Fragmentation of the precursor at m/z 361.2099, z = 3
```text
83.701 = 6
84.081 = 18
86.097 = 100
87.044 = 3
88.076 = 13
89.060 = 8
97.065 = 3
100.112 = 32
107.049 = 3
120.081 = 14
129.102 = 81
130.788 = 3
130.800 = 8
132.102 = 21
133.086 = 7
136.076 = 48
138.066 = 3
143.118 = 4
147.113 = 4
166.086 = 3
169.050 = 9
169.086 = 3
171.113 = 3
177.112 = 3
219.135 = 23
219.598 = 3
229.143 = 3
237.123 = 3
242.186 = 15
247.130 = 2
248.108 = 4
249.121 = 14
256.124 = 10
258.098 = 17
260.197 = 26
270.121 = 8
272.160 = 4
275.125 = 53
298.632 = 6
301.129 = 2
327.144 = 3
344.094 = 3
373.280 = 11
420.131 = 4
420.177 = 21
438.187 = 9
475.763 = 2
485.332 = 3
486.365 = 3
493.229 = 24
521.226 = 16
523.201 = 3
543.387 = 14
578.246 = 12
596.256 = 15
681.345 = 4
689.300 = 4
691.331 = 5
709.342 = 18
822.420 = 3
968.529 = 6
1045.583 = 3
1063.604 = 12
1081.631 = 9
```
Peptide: HHYTGLLKL [99%]
Modified residues: none; Elemental formula: C51H80N14O12; Theoretical neutral mass: 1080.6080 Da; Mass error: -0.1 ppm; Matched intensity: 56%; Backbone bonds with an ion: 7 of 8; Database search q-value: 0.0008; Protein's organism: Homo sapiens; Measured neutral mass: 1080.608 Da; Order not fixed by the main ion series: none
Annotation: 132.102 y1 +L, 260.197 y2 +K, 373.280 y3 +L, 486.365 y4 +L, 543.387 y5 +G, 275.125 b2 +HH, 138.066 b2(2+), 438.187 b3 +Y, 219.598 b3(2+), 270.121 b4(2+) +T, 596.256 b5 +G, 298.632 b5(2+), 709.342 b6 +L, 822.420 b7 +L, 475.763 b8(2+) +K, 242.186 y2-H2O, 420.177 b3-H2O, 521.226 b4-H2O, 578.246 b5-H2O, 691.331 b6-H2O, 247.130 a2, 681.345 a6, 143.118 internal GL-CO, 171.113 internal GL, 272.160 internal TGL, 301.129 internal HY, 84.081 imm K-NH3, 86.097 imm L/I, 136.076 imm Y

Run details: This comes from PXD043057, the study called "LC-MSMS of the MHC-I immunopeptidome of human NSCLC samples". Material from Homo sapiens was analysed. Recorded for this sample: material: lung tumor tissue; clinical group: non-small cell lung carcinoma; extract: MHC class I immunoprecipitation (W6/32), eluted peptides. Enzyme: none (no digestion step). Data acquired on orbitrap.